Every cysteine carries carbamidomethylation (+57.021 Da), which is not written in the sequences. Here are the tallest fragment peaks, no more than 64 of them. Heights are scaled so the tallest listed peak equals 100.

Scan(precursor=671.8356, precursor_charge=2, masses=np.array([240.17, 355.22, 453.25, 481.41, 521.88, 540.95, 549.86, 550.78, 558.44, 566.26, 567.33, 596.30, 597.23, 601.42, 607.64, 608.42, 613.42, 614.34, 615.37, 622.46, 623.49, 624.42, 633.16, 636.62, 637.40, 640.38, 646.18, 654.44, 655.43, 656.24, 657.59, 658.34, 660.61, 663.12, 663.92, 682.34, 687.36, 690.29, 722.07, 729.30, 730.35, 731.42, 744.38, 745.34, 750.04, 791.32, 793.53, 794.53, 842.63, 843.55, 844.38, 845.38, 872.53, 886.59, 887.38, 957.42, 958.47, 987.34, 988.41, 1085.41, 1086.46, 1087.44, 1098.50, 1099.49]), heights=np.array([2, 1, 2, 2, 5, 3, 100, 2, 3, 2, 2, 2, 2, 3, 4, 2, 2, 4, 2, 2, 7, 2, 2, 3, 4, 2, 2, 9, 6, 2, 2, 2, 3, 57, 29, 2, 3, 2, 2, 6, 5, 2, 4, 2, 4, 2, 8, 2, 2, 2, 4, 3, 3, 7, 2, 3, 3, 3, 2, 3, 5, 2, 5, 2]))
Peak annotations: y5 at 729.30, y6 at 844.38, y7 at 957.42, y8 at 1085.41, b5 at 614.34, b2-H2O at 240.17, parent-H2O 2+ at 663.12, b5 M+1 at 615.37
Peptide matches:
1. EKQLDYYVER, 0.99
Precursor mass error: +0.1 ppm
Share of listed intensity explained: 22%
Neutral mass: 1341.657 Da

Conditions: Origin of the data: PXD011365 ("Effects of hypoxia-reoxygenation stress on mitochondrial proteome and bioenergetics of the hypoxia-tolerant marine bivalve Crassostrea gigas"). The biological material was derived from Magallana gigas. Peptides were produced with trypsin as the protease. MS2 resolution: low (0.5 m/z tolerance).